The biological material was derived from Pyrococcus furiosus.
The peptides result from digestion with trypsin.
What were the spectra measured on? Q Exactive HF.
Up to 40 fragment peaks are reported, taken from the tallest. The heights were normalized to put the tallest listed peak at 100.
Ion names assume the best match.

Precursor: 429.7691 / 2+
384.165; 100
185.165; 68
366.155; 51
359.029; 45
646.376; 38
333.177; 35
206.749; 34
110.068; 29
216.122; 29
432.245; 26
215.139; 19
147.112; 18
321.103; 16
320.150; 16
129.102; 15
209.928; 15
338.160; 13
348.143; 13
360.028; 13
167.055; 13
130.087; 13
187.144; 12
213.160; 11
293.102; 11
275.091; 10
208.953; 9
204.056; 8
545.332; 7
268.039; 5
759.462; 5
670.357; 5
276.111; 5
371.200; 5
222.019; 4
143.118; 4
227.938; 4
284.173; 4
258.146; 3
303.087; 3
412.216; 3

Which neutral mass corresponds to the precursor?
Result 857.524 Da; calc: (m/z − 1.00728) × 2.

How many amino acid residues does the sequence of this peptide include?
Peptide length = 8 residues.

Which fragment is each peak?
mz,ion
147.112,y1 +K
333.177,y3 +GE
432.245,y4 +V
545.332,y5 +L
646.376,y6 +T
759.462,y7 +I
213.160,b2 +VI
129.102,y1-18
130.087,y1-17
258.146,y2-18
185.165,a2

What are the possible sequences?
  VITLVGEK | very high, 99%